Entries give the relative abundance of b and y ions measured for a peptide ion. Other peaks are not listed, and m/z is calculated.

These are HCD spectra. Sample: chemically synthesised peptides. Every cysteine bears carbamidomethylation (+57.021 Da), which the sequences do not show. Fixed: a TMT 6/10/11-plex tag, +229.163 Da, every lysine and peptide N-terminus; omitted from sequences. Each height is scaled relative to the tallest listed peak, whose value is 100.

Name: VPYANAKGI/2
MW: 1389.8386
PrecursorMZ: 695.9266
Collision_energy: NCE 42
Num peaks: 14
329.239 100 b1
426.291 5 b2
531.811 2 y8++
546.381 27 y3
589.355 6 b3
601.869 3 b7++
617.418 19 y4
660.392 6 b4
731.461 21 y5
774.435 5 b5
802.498 23 y6
845.472 4 b6
965.562 9 y7
1062.615 55 y8

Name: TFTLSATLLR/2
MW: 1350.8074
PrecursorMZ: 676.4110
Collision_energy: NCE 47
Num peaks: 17
175.119 100 y1
287.190 11 y5++
288.203 11 y2
331.218 35 b1
401.287 7 y3
478.286 21 b2
502.335 4 y4
573.372 5 y5
579.334 40 b3
660.404 5 y6
692.418 22 b4
773.488 5 y7
779.450 22 b5
850.487 10 b6
874.536 4 y8
951.535 6 b7
1021.604 5 y9

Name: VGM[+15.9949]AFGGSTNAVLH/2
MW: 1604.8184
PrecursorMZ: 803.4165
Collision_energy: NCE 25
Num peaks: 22
156.077 100 y1
269.161 69 y2
329.239 6 b1
368.229 10 y3
439.266 4 y4
533.295 3 b3
553.309 2 y5
604.333 4 b4
610.790 3 y12++
654.357 2 y6
751.401 8 b5
808.422 4 b6
855.432 2 y9
865.444 5 b7
952.476 3 b8
1002.500 2 y10
1053.524 2 b9
1167.567 6 b10
1238.604 18 b11
1277.594 2 y13
1337.672 33 b12
1450.756 35 b13

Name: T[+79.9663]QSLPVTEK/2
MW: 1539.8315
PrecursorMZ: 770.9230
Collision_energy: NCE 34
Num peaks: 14
376.276 43 y1
401.747 3 y5++
411.184 27 b1
505.318 15 y2
539.243 5 b2
606.366 30 y3
626.275 5 b3
705.434 5 y4
739.359 10 b4
802.487 100 y5
915.571 12 y6
935.480 2 b6
1002.603 12 y7
1130.662 12 y8

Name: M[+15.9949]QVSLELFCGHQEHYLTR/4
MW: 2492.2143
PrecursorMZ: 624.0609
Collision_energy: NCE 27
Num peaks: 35
175.119 4 y1
276.167 3 y2
345.190 1 y5++
377.206 4 b1
380.856 1 y9+++
389.251 6 y3
434.200 5 y10+++
473.741 1 y7++
483.223 13 y11+++
505.264 29 b2
520.917 18 y12+++
542.270 8 y8++
552.314 8 y4
563.932 6 y13+++
570.781 20 y9++
601.626 8 y14+++
604.333 27 b3
630.637 5 y15+++
647.977 2 b14+++
650.796 59 y10++
689.373 6 y5
691.365 34 b4
724.330 100 y11++
780.872 66 y12++
804.449 21 b5
818.416 4 y6
845.394 51 y13++
901.936 24 y14++
902.932 16 b13++
933.491 27 b6
945.452 28 y15++
946.474 21 y7
1046.575 5 b7
1140.554 3 y9
1300.585 1 y10

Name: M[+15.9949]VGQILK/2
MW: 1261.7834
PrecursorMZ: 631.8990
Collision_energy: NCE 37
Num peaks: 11
376.276 100 y1
377.206 48 b1
476.274 12 b2
489.360 83 y2
533.295 4 b3
602.444 47 y3
661.354 17 b4
730.502 15 y4
774.438 14 b5
787.524 83 y5
886.592 64 y6

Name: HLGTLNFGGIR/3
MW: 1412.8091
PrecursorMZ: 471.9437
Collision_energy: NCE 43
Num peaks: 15
175.119 24 y1
184.118 9 b1++
240.660 7 b2++
269.171 20 b3++
288.203 2 y2
319.695 5 b4++
345.224 8 y3
367.229 100 b1
402.246 29 y4
480.313 13 b2
537.335 19 b3
549.314 14 y5
638.382 9 b4
663.357 13 y6
776.441 2 y7

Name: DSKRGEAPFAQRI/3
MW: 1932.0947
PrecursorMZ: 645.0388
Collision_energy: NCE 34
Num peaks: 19
132.102 15 y1
288.203 7 y2
345.197 85 b1
395.247 7 b3++
416.262 5 y3
473.298 59 b4++
487.299 10 y4
501.808 7 b5++
566.330 100 b6++
601.848 29 b7++
634.367 15 y5
650.375 15 b8++
723.909 51 b9++
731.420 32 y6
759.427 54 b10++
794.960 56 y12++
802.457 59 y7
823.457 93 b11++
988.521 24 y9

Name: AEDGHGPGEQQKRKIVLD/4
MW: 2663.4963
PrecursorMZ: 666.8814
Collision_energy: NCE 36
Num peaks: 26
134.045 3 y1
247.129 2 y2
301.207 14 b1
370.182 32 b5++
398.693 18 b6++
430.250 16 b2
475.730 2 b8++
529.343 6 y9+++
540.251 3 b9++
545.277 76 b3
602.298 100 b4
623.716 13 y12+++
642.723 27 y13+++
688.409 4 y14+++
707.416 13 y15+++
739.357 13 b5
745.758 4 y16+++
788.773 2 y17+++
793.511 6 y9++
796.379 8 b6
806.799 2 b16+++
816.539 2 y5
886.543 7 y11++
935.070 22 y12++
963.580 23 y13++
1079.495 2 b9